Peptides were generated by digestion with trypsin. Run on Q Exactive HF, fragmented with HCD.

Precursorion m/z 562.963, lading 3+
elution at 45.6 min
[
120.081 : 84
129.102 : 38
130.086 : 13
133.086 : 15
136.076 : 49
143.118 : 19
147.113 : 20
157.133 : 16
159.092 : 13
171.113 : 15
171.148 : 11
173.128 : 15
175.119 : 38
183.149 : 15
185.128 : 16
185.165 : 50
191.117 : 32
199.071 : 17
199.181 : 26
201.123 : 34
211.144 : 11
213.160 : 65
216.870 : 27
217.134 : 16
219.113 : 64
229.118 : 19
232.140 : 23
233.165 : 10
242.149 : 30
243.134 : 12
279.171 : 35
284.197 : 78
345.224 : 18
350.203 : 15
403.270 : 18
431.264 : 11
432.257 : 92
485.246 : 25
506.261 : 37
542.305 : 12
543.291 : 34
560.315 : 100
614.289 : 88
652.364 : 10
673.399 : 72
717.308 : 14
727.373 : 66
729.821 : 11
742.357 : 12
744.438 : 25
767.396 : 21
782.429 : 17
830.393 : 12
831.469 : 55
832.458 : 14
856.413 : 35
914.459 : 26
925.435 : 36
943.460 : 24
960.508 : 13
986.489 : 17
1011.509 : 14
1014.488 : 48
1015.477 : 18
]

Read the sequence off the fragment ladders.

With a charge of 3+, the precursor at m/z 562.963 amounts to 1685.867 Da as a neutral molecule.

Reading the y ions from the C-terminus, with water plus a proton (19.018) as the start:
y1 175.119: +156.101 = R
y2 232.140: +57.021 = G
y3 345.224: +113.084 = L/I
y4 432.257: +87.033 = S
y5 560.315: +128.058 = Q
y6 673.399: +113.084 = L/I
y7 744.438: +71.039 = A
y8 831.469: +87.031 = S
y9 960.508: +129.039 = E
Gap between the last y ion and the whole peptide (MH+): 726.37 = a stretch of undetermined residues

b ladder, starting at 1.007 for a proton, read from the N-terminus:
b 485.246: +484.239 = a stretch of undetermined residues
b 614.289: +129.043 = E
b 727.373: +113.084 = L/I
b 856.413: +129.040 = E
b 1014.488: +158.075 = a gap that may be A + S, or G + T (this step gives no order)

From these steps alone: [gap 484.239]ELESALQSLGR. Leu and Ile weigh the same, so both are written L.

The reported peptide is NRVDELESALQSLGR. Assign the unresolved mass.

484.239: NRVD, 484.239 by calculation
Whole peptide: calculated 1685.870 Da, measured 1685.867.

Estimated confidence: 0.99
Peak labels: 175.119 [y1], 232.140 [y2], 345.224 [y3], 432.257 [y4], 560.315 [y5], 673.399 [y6], 744.438 [y7], 831.469 [y8], 960.508 [y9], 485.246 [b4], 614.289 [b5], 727.373 [b6], 856.413 [b7], 1014.488 [b9], 542.305 [y5-H2O], 543.291 [y5-NH3], 925.435 [b8-H2O], 986.489 [a9], 143.118 [int(LG-CO)], 157.133 [int(AL-CO)], 171.113 [int(LG)], 173.128 [int(SL-CO)], 185.128 [int(AL)], 201.123 [int(SL)], 242.149 [int(LQ)], 243.134 [int(EL)]